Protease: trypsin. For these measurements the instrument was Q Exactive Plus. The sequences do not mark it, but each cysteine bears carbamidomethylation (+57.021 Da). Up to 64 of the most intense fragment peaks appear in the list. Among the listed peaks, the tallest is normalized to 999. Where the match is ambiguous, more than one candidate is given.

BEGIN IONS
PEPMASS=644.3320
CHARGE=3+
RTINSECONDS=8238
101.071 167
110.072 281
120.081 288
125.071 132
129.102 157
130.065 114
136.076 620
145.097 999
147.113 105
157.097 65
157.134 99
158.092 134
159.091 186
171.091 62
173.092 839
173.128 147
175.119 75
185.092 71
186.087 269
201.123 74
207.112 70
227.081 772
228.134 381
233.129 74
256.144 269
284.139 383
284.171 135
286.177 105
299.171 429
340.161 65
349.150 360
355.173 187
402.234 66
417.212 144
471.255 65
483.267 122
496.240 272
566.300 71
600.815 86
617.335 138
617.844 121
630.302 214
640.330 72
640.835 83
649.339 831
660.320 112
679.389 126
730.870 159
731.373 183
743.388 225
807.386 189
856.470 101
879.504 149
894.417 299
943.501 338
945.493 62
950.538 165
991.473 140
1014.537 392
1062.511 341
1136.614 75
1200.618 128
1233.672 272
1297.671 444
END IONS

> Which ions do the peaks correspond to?
101.071 immonium Q
110.072 immonium H
129.102 y1-H2O
136.076 immonium Y
145.097 a2
147.113 y1
158.092 int(NA-CO)
159.091 immonium W
173.092 b2
173.128 int(SL-CO)
186.087 int(NA)
201.123 int(SL)
228.134 int(IN)
256.144 int(PW-CO)
284.139 int(PW)
284.171 y2
286.177 b3
299.171 int(AIN)
349.150 int(NAY)
355.173 int(PWA)
471.255 b5
483.267 y4
566.300 y5-CH4SO
600.815 y10²⁺
630.302 y5
640.330 y11-H2O²⁺
640.835 y11-H2O²⁺ isotope
649.339 y11²⁺
679.389 y6-CH4SO
730.870 y12²⁺
731.373 b7
743.388 y6
856.470 y7
879.504 y8-CH4SO
943.501 y8
950.538 y9-CH4SO
1014.537 y9
1136.614 y10-CH4SO
1200.618 y10
1233.672 y11-CH4SO
1297.671 y11

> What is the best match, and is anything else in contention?
TAINAYPWASLLM(+15.99)AQHK, 99%

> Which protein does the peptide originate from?
limulus clotting factor C (AaeL_AAEL006576, Q175S4), residues 54 to 70; the same sequence is also encoded elsewhere (other genes: 2).

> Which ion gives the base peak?
The ion a2 gives the peak at m/z 145.097; it corresponds to the first 2 residues (TA), charge 1+, minus CO.